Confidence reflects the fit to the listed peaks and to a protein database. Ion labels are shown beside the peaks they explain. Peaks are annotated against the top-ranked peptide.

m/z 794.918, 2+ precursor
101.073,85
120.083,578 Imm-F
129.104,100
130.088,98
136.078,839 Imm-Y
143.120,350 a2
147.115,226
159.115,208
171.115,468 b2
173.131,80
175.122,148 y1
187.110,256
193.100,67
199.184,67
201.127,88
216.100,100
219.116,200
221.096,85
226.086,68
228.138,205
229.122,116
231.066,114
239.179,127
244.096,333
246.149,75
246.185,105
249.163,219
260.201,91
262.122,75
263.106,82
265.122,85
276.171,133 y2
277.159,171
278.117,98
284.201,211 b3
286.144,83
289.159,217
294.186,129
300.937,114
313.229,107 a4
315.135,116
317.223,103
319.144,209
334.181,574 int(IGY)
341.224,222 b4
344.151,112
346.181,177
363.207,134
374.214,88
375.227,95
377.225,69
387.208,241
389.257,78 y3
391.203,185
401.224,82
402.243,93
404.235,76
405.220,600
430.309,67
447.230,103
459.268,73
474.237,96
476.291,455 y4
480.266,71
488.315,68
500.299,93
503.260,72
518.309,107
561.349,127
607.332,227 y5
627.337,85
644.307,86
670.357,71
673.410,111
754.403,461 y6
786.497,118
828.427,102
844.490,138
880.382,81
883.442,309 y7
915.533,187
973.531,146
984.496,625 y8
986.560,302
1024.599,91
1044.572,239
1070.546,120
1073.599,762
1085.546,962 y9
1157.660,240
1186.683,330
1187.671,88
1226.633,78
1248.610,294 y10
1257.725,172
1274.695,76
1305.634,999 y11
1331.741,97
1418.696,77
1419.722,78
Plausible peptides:
1. GLIGYTTEFMSLTR, probability 99%
Mods: none | Monoisotopic mass: 1587.7967 Da | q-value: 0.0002 | Taxon: Brochothrix thermosphacta | Observed mass: 1587.821 Da

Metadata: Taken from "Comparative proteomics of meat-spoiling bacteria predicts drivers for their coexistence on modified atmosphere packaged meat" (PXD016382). Conditions of this sample: material: bacterial cells; medium: meat simulation medium; time: exponential growth phase. The enzyme used for digestion was trypsin. Acquisition details: instrument Q Exactive HF-X, fragmentation HCD.